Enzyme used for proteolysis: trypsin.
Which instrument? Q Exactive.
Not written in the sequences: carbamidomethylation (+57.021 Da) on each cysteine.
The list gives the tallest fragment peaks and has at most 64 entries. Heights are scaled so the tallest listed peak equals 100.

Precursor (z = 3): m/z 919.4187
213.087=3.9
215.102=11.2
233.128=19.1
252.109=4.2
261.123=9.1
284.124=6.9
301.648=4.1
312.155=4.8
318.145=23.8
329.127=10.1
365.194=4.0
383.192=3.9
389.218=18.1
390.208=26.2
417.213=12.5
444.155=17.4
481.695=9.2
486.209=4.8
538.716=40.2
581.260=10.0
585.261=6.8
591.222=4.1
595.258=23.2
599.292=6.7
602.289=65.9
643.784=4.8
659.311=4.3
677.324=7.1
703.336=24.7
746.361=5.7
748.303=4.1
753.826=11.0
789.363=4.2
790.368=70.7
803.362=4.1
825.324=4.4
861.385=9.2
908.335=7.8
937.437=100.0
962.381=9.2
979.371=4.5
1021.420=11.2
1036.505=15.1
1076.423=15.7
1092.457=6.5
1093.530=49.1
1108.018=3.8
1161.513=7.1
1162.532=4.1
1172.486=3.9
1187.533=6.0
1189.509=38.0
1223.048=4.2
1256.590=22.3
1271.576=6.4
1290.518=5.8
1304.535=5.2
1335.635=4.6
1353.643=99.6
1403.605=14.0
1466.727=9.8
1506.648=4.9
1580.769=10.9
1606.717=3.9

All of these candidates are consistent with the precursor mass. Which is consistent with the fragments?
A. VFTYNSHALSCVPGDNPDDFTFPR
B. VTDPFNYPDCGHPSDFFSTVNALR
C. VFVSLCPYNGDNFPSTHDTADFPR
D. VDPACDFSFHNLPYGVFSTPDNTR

D, sequence VDPACDFSFHNLPYGVFSTPDNTR. Compare the matched b and y ions: 0 for A, 0 for B, 0 for C and 21 for D.

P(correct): 0.99
Fragment annotation:
213.087  int(DP)
215.102  b2
233.128  int(PY-CO)
252.109  int(HN)
261.123  int(PY)
284.124  int(DPA)
301.648  y5(2+)
312.155  b3
318.145  int(PYG)
329.127  int(PAC)
365.194  int(HNL)
383.192  b4
390.208  y3
417.213  int(PYGV)
444.155  int(DPAC)
486.209  int(SFHN)
585.261  y5-NH3
591.222  int(PACDF)
602.289  y5
677.324  y12(2+)
703.336  y6
790.368  y7
937.437  y8
1036.505  y9
1093.530  y10
1187.533  y20(2+)
1223.048  y21(2+)
1256.590  y11
1271.576  y22(2+)
1290.518  b11
1335.635  y12-H2O
1353.643  y12
1403.605  b12
1466.727  y13
1580.769  y14